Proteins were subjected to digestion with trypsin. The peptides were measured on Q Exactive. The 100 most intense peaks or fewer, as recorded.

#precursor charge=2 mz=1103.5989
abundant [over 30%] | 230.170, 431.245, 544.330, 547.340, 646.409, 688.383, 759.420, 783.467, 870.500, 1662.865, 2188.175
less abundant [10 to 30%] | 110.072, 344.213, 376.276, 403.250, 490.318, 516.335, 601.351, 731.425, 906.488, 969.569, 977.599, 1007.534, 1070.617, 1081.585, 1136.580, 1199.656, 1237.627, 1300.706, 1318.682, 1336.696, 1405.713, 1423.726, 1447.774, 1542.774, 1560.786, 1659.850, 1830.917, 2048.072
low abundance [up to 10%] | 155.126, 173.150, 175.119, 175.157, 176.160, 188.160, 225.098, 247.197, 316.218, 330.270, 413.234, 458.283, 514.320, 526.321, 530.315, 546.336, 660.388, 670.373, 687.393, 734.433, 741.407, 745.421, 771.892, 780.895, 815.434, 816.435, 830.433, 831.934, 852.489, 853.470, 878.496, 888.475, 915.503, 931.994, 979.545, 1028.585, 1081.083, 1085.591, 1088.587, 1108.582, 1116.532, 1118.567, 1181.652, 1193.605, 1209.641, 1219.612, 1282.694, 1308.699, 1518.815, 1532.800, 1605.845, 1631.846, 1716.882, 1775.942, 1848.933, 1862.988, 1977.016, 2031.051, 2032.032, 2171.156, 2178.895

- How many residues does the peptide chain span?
  The peptide has 17 residues.

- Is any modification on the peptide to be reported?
  Yep: a TMT 6/10/11-plex tag on the N-terminus and a TMT 6/10/11-plex tag on K17.

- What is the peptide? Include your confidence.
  {"[TMT6plex]-NSIGSAFTETVSHVGNK[TMT6plex]": "99%"}

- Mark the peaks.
  y1 376.28, y2 490.32, y3 547.34, y4 646.41, y5 783.47, y6 870.50, y7 969.57, y8 1070.62, y9 1199.66, y10 1300.71, y11 1447.77, y12 1518.82, y13 1605.85, y14 1662.87, y14(2+) 831.93, y15 1775.94, y15(2+) 888.48, y16 1862.99, y16(2+) 931.99, b1 344.21, b2 431.25, b3 544.33, b4 601.35, b5 688.38, b6 759.42, b7 906.49, b8 1007.53, b9 1136.58, b10 1237.63, b11 1336.70, b12 1423.73, b13 1560.79, b13(2+) 780.90, b14 1659.85, b14(2+) 830.43, b15 1716.88, b16 1830.92, y3-NH3 530.32, y6-H2O 852.49, y6-NH3 853.47, y9-H2O 1181.65, y10-H2O 1282.69, b2-H2O 413.23, b3-H2O 526.32, b5-H2O 670.37, b6-H2O 741.41, b9-H2O 1118.57, b10-H2O 1219.61, b11-H2O 1318.68, b12-H2O 1405.71, b13-H2O 1542.77, b13-H2O(2+) 771.89, a1 316.22, a2 403.25, a3 516.34, a5 660.39, a6 731.43, a7 878.50, a8 979.55, a9 1108.58, a11 1308.70, a13 1532.80, internal SH 225.10, immonium H 110.07, whole tag 230.17

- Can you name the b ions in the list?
  b1, b2, b3, b4, b5, b6, b7, b8, b9, b10, b11, b12, b13, b14, b15 and b16.